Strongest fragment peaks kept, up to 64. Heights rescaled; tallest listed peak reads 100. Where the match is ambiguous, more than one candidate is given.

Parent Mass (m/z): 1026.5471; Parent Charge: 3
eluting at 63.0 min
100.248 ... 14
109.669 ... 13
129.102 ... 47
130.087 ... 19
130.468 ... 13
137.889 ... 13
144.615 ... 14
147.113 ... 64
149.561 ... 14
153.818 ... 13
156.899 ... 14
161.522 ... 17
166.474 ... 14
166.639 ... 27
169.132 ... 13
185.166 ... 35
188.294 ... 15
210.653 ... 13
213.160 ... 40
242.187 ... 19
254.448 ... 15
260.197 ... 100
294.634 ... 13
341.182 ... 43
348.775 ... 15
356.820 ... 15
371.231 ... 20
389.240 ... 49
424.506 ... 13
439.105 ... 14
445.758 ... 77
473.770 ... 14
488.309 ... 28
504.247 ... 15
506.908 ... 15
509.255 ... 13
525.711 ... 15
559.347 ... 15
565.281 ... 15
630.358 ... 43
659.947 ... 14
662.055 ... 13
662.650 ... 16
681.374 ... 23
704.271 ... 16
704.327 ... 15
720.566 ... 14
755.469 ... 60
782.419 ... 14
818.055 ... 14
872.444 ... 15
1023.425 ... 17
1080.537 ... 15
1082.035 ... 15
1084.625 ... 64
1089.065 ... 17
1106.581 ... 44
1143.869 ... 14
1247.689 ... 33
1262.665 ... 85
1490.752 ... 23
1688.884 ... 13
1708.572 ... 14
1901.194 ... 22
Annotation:
y1-18: 129.102
y1-17: 130.087
y1: 147.113
a2: 185.166
b2: 213.160
y2-18: 242.187
y2: 260.197
internal-PDK: 341.182
y3-18: 371.231
y3: 389.240
y4: 488.309
internal-PDKY: 504.247
y5: 559.347
b6: 681.374
y7: 755.469
y10: 1084.625
b10: 1106.581
y11: 1247.689
b12: 1262.665
b14: 1490.752
Possible sequences:
* VLMSHLGRPDGVPMPDKYSLEPVAVELK, 90%
Modified residues: none
Molecular formula: C138H225N35O40S2
Monoisotopic mass: 3076.6089 Da
Precursor mass error: +3.4 ppm
Share of listed intensity explained: 53%
Bonds covered: 13 of 27
From protein: Phosphoglycerate kinase 1 (PGK1, P00558)
Observed mass: 3076.619 Da

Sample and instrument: Biological source: Homo sapiens. Recorded for this sample: clinical group: histologically normal; time: adult; material: CD8+ T cells; extract: basic reversed-phase peptide fractionation; method: basic reversed-phase fractionation, LTQ Orbitrap Velos; fraction: 09. The technique used to fragment the peptides was HCD.